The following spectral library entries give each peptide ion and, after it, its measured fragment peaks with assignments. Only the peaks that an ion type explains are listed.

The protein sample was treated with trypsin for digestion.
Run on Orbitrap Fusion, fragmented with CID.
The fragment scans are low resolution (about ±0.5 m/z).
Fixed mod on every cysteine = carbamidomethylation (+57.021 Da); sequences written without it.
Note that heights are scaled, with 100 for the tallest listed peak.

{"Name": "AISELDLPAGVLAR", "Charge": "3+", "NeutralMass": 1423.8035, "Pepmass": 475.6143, "mz": [342.49,458.12,621.17,359.24,456.15,742.36,515.41,629.33,420.42,590.59,683.50,743.44,516.43,399.15,586.32,185.14,441.30,360.22,246.12,630.33,724.33], "height": [100,59,48,33,27,25,25,18,15,14,13,12,11,11,10,8,7,5,5,4,4], "label": ["y(7) 2+","y(4)","y(12) 2+","y(3)","y(9) 2+ or b(9) 2+","b(7)","y(5)","b(6)","b(8) 2+","b(12) 2+","y(7)","b(7) 13C","y(5) 13C","y(8) 2+","y(6)","b(2)","y(4)-NH3","y(3) 13C","y(2)","b(6) 13C","b(7)-H2O"]}
Match confidence: firm, 99%